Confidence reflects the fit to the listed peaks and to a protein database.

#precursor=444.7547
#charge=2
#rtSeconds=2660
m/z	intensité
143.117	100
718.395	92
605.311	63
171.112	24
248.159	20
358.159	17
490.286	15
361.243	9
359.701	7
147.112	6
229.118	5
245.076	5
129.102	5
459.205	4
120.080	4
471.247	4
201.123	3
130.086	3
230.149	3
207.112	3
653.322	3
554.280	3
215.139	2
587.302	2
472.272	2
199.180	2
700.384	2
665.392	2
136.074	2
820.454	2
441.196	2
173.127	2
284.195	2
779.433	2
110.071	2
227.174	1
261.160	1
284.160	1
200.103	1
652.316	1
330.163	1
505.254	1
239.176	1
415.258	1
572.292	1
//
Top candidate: GLIDEITK (0.99)
Modifications: none; Chemical formula: C39H69N9O14; Monoisotopic mass: 887.4964 Da; Error: -1.7 ppm; Cleavages seen: 6 of 7; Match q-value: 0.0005; Protein match: N-myc-interactor (NMI, Q13287); Precursor neutral mass: 887.495 Da; Order taken from the database: G1-L2
Labelled peaks: 143.117 [a2] | 718.395 [y6] | 605.311 [y5] | 171.112 [b2] | 248.159 [y2] | 358.159 [IDE internal] | 490.286 [y4] | 361.243 [y3] | 359.701 [y6^2+] | 147.112 [y1] | 229.118 [ID internal] | 245.076 [DE internal] | 129.102 [y1-H2O] | 459.205 [DEIT internal] | 471.247 [LIDE internal] | 201.123 [ID-CO internal] | 130.086 [y1-NH3] | 230.149 [y2-H2O] | 215.139 [IT internal] | 587.302 [y5-H2O] | 472.272 [y4-H2O] | 199.180 [LI-CO internal] | 700.384 [y6-H2O] | 284.195 [b3] | 227.174 [LI internal]

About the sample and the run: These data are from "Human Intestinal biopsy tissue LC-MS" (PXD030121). The sample analysed here came from Homo sapiens. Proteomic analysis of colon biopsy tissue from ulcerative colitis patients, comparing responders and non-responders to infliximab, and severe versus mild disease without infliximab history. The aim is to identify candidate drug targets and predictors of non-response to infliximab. Biopsy ground in liquid nitrogen, TCA/acetone precipitation, urea solubilisation, reduction/alkylation, trypsin digestion; EASY-nLC 1200 nanoflow LC, Orbitrap Exploris 480, label-free. The protein sample was treated with trypsin for digestion. The measurements used Orbitrap Exploris 480 as the mass spectrometer and HCD for fragmentation.